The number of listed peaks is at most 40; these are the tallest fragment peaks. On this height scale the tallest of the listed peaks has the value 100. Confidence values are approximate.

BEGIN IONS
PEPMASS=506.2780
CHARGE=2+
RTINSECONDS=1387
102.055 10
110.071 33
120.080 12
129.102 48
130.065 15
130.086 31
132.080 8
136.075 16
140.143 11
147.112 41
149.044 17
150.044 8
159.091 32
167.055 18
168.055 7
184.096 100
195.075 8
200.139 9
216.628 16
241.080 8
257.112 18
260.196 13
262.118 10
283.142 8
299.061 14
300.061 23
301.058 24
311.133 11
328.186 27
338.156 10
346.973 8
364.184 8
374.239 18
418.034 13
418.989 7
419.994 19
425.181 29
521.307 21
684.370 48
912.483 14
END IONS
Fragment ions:
684.370  y5
129.102  y1-H2O
147.112  y1
130.086  y1-NH3
425.181  int YFN
328.186  b2
521.307  y4
374.239  y3
136.075  Imm-Y
912.483  y6
260.196  y2
120.080  Imm-F
Possible identities:
1. VK(+100.02)YFNIK - confident, 99%
Molecular formula: C49H74N10O13 | Calculated monoisotopic mass: 1010.5437 Da | Precursor mass error: -2.2 ppm | Cleavages seen: 6 of 6 | Protein: Thioredoxin reductase 2, mitochondrial (Txnrd2, Q9JLT4) | Residues: 152-158 | Order taken from the database: none

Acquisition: Sample origin: Mus musculus. Experimental condition: strain: C57BL/6; material: brain tissue; treatment: sham (saline injection); time: 3 days after surgery; extract: succinyllysine-enriched peptides. Enzyme used for proteolysis: trypsin. Which instrument and fragmentation? Q Exactive HF and HCD.